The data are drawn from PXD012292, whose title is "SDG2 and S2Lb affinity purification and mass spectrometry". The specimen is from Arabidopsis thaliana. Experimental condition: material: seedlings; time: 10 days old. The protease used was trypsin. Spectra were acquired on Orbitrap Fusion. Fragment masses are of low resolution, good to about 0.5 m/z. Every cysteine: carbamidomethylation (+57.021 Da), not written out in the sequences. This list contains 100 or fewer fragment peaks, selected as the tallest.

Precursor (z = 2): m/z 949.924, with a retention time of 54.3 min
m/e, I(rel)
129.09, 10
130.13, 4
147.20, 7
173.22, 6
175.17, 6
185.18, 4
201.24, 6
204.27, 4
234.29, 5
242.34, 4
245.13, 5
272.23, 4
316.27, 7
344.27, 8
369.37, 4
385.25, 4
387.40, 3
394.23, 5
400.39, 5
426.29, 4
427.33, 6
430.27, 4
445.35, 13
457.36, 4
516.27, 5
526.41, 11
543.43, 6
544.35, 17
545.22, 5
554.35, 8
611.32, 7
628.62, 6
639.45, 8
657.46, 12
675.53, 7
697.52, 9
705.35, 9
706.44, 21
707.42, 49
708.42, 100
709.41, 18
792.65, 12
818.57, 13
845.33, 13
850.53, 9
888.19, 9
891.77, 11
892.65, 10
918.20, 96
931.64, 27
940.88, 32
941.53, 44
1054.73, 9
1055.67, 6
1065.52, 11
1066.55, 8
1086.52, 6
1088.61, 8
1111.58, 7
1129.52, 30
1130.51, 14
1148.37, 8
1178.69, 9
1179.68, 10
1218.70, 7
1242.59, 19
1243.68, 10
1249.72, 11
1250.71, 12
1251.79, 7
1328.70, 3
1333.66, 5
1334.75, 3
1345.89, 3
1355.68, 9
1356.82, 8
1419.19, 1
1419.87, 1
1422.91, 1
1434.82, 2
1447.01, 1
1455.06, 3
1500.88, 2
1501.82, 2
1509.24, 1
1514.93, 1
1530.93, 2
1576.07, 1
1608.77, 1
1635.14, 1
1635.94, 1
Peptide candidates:
1. TVDEVILHFGSM[+15.9949]CCSK (99%)
Monoisotopic mass: 1897.8372 Da
Explained intensity: 31%
Backbone bonds with an ion: 11 of 15
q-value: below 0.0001
Precursor neutral mass: 1897.833 Da
Order taken from the database: T1-V2, H8-F9, G10-M12
Identified fragments: 129.09 is y1-H2O+ | 147.20 is y1+ | 173.22 is a2+ | 201.24 is b2+ | 234.29 is y2+ | 316.27 is b3+ | 394.23 is y3+ | 427.33 is b4-H2O+ | 445.35 is b4+ | 516.27 is a5+ | 526.41 is b5-H2O+ | 544.35 is b5+ | 545.22 is b5+ isotope | 554.35 is y4+ | 639.45 is b6-H2O+ | 657.46 is b6+ | 792.65 is y13++ | 845.33 is y7+ | 940.88 is precursor-H2O++ | 1054.73 is b9+ | 1055.67 is b9+ isotope | 1129.52 is y9+ | 1130.51 is y9+ isotope | 1242.59 is y10+ | 1243.68 is y10+ isotope | 1328.70 is b12-NH3+ | 1355.68 is y11+ | 1356.82 is y11+ isotope